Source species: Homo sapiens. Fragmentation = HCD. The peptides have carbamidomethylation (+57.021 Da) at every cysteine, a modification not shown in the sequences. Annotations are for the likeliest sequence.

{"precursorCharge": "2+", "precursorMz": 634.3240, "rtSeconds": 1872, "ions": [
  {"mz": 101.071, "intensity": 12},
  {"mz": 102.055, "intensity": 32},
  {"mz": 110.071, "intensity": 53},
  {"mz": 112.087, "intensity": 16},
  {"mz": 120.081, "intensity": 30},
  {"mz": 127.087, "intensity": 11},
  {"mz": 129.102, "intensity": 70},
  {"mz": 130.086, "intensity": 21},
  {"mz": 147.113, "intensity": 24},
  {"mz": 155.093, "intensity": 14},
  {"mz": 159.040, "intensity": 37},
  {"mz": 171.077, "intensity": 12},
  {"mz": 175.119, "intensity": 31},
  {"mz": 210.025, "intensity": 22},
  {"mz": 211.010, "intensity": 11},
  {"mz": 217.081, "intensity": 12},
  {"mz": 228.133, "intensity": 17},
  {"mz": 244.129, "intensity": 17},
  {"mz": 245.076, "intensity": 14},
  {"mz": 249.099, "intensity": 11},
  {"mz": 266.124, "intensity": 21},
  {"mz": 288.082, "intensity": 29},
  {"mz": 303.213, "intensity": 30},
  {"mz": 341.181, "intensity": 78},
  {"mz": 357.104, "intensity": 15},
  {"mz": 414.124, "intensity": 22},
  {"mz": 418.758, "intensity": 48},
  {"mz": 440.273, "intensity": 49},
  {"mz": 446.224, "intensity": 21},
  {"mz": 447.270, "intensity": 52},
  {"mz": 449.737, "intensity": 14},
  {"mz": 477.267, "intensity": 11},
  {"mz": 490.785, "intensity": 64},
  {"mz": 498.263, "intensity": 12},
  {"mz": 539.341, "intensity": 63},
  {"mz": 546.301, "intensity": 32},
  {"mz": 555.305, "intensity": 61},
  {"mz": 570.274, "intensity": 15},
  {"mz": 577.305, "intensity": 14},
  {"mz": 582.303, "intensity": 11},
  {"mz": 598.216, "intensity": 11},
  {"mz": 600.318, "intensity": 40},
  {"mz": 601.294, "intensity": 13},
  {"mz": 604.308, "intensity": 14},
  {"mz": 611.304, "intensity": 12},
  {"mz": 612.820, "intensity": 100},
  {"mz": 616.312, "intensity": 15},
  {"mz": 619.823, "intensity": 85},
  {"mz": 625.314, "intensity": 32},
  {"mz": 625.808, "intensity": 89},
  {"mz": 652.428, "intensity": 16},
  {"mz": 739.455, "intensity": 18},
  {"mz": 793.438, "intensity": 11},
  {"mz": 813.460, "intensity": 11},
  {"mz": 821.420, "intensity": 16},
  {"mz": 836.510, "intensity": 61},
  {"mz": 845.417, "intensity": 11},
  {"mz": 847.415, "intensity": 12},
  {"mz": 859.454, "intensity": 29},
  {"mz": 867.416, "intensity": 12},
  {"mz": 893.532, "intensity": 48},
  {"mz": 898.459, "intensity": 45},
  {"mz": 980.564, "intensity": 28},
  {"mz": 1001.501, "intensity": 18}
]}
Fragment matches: 102.06 -> Imm-E, 110.07 -> Imm-H, 112.09 -> Imm-R-NH3, 129.10 -> y1-H2O, 130.09 -> y1-NH3, 147.11 -> y1, 159.04 -> b1, 217.08 -> ES internal, 288.08 -> b2, 303.21 -> y2, 357.10 -> b3-H2O, 414.12 -> b4-H2O, 418.76 -> y7++, 440.27 -> y3, 447.27 -> y8++, 490.79 -> y9++, 539.34 -> y4, 546.30 -> y10-H2O++, 555.31 -> y10++, 598.22 -> b6-H2O, 625.31 -> precursor-H2O++, 625.81 -> precursor-NH3++, 652.43 -> y5, 739.46 -> y6, 836.51 -> y7, 893.53 -> y8, 980.56 -> y9
ID: [+43.0058]-DESGPSIVHRK
ID confidence: 0.99
Calculated mass: 1266.6317 Da
Precursor mass error: +1.4 ppm
Explained intensity: 55%
Measured neutral mass: 1266.633 Da